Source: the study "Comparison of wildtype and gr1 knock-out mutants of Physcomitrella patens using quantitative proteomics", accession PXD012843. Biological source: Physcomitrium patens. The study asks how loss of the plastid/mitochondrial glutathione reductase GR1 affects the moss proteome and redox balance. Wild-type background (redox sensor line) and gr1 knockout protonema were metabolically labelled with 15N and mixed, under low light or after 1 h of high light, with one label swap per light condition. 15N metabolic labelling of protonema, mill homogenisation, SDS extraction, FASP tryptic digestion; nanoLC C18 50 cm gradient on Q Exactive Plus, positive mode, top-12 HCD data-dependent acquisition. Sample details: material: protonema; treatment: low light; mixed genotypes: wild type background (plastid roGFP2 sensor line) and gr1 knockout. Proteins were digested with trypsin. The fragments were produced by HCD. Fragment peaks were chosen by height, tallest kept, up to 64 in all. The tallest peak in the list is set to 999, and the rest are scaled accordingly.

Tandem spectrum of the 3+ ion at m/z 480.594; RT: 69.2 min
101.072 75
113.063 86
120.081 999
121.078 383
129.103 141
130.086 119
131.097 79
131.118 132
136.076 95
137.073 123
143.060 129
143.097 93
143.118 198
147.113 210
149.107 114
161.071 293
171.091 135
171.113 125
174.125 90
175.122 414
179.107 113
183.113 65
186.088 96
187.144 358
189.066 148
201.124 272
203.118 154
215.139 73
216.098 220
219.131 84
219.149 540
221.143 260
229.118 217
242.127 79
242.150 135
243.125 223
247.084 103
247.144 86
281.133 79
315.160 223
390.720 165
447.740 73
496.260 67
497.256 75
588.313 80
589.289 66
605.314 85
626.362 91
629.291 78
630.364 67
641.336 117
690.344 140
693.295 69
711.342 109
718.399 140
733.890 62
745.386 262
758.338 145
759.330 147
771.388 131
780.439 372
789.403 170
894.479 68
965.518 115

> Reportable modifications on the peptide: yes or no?
Negative.

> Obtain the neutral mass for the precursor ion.
Result 1438.760 Da; calc: (m/z − 1.00728) × 3.

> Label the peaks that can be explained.
147.113 y1+; 626.362 y5+; 780.439 y7+; 390.720 y7++; 894.479 y8+; 447.740 y8++; 965.518 y9+; 247.144 b2+; 129.103 y1-H2O+; 130.086 y1-NH3+; 588.313 y11-H2O++; 219.149 a2+; 120.081 imm(F)

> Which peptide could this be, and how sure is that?
FVEVANPGPRPEK, high, 99%

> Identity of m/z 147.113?
At m/z 147.113 the ion is y1+, which denotes the last residue (K), charge 1+.

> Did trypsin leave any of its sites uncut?
Zero missed sites.

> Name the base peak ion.
The identity of the m/z 120.081 peak is imm(F): the immonium ion of phenylalanine.

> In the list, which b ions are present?
b2.